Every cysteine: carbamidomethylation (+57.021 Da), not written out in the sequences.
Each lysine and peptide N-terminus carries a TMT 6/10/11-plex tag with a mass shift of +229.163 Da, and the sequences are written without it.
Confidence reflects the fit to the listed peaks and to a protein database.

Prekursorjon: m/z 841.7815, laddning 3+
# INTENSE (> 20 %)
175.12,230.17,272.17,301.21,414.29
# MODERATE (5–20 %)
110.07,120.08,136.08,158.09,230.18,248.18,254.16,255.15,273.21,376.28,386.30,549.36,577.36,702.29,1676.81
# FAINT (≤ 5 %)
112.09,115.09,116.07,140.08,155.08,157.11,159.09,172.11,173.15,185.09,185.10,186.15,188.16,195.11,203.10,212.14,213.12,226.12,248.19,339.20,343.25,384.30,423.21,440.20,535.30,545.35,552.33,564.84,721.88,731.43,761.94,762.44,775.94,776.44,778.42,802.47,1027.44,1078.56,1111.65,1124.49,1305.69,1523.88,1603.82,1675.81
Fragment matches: 175.12 = y(1), 272.17 = y(2), 301.21 = b(1), 414.29 = b(2), 577.36 = b(3), 731.43 = b(5), 802.47 = b(6), 564.84 = b(9)^2, 775.94 = b(13)^2, 157.11 = y(1)-H2O, 158.09 = y(1)-NH3, 254.16 = y(2)-H2O, 255.15 = y(2)-NH3, 1111.65 = b(9)-NH3, 273.21 = a(1), 386.30 = a(2), 549.36 = a(3), 155.08 = PG internal, 195.11 = PP internal, 226.12 = PGA internal, 339.20 = PGAL internal, 423.21 = PPPM internal, 440.20 = PPMN internal, 552.33 = PGALGR internal, 702.29 = PPMNFD internal, 112.09 = Imm-R-NH3, 120.08 = Imm-F, 136.08 = Imm-Y, 230.17 = whole tag, 776.44 = b(13)^2 isotope
Putative IDs:
1) ALYPGALGRPPPMPPMNFDPR - probable
Bonds covered: 9 of 20 | Observed mass: 2522.323 Da

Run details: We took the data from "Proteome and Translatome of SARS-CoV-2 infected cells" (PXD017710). Derived from Homo sapiens. The sample: run type: fraction series; material: cells; fraction: 8. The sample was digested using trypsin. The instrument in this experiment was Q Exactive HF; ions were fragmented by HCD.